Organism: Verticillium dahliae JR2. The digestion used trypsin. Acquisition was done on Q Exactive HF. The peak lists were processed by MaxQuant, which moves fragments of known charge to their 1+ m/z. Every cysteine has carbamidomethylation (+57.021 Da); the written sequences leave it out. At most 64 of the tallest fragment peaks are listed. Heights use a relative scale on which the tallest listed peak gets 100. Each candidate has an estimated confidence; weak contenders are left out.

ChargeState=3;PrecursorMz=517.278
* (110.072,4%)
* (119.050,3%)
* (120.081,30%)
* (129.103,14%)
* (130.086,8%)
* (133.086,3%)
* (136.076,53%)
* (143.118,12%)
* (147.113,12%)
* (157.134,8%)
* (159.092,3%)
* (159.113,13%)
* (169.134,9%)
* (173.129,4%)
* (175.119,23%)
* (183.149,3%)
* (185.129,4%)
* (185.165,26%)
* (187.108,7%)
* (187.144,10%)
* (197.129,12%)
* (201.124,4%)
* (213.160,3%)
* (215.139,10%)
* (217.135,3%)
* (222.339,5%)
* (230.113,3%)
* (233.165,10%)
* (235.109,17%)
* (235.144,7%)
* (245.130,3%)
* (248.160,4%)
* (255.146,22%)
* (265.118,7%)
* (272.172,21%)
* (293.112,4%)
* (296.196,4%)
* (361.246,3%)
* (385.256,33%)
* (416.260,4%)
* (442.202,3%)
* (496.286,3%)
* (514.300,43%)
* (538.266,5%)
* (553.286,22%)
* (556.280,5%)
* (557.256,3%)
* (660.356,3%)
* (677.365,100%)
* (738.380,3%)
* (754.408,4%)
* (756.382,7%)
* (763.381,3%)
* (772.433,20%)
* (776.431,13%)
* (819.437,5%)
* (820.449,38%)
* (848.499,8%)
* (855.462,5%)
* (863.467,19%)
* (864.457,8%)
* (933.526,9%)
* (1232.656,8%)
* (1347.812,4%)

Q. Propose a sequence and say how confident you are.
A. LTQGSSISVYELPR (very strong, 99%)

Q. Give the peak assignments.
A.
677.37 y5
136.08 imm(Y)
514.30 y4
385.26 y3
175.12 y1
255.15 y2-NH3
272.17 y2
863.47 y7
776.43 y6
159.11 int SV-CO
197.13 b2-H2O
215.14 b2
187.14 a2
265.12 int YE-CO
187.11 int SV
855.46 b9-H2O
293.11 int YE
173.13 int SI-CO
201.12 int SI
496.29 y4-H2O
557.26 b6-NH3
230.11 int TQ